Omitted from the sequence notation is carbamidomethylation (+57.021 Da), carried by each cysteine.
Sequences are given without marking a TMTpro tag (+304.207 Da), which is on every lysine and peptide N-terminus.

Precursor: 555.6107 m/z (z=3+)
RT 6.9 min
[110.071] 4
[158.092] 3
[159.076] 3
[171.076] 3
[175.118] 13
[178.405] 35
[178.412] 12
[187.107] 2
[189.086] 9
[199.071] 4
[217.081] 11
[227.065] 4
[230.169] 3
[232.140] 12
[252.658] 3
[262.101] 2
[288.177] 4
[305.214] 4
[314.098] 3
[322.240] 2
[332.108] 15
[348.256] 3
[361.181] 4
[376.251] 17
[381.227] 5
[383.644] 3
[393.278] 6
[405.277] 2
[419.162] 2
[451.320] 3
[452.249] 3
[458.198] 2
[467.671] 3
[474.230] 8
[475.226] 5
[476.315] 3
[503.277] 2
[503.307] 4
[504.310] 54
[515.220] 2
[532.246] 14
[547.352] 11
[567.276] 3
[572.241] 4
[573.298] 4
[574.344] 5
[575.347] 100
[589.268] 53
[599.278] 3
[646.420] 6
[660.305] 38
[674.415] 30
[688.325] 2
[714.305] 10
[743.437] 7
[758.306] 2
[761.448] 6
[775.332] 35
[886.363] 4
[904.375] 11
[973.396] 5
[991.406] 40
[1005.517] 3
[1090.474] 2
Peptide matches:
- AQAVSEDAGGNEGR (99%)
Mass error: +1.0 ppm
Explained intensity: 79%
Bond coverage: 13 of 13
Protein: Eukaryotic translation initiation factor 3 subunit B (EIF3B, P55884)
Location: 121-134
Species: Homo sapiens
Observed mass: 1663.810 Da
Order taken from the database: none
Ions assigned: y1-NH3 at 158.092, y1 at 175.118, internal-VS at 187.107, internal-SE-CO at 189.086, internal-SE-H2O at 199.071, internal-SE at 217.081, y2 at 232.140, cleaved tag at 305.214, internal-SED-H2O at 314.098, internal-SED at 332.108, a1 at 348.256, y3 at 361.181, b1 at 376.251, y4-NH3 at 458.198, y4 at 475.226, a2 at 476.315, b2 at 504.310, y5-NH3 at 515.220, y5 at 532.246, a3 at 547.352, y6-NH3 at 572.241, b3 at 575.347, y6 at 589.268, a4 at 646.420, y7 at 660.305, b4 at 674.415, b5-H2O at 743.437, y8-NH3 at 758.306, b5 at 761.448, y8 at 775.332, y9-H2O at 886.363, y9 at 904.375, y10-H2O at 973.396, y10 at 991.406, b7 at 1005.517, y11 at 1090.474

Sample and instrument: Taxon: Homo sapiens. For digestion, trypsin was used. The fragmentation method was HCD, and the measurements were made on Orbitrap Fusion Lumos.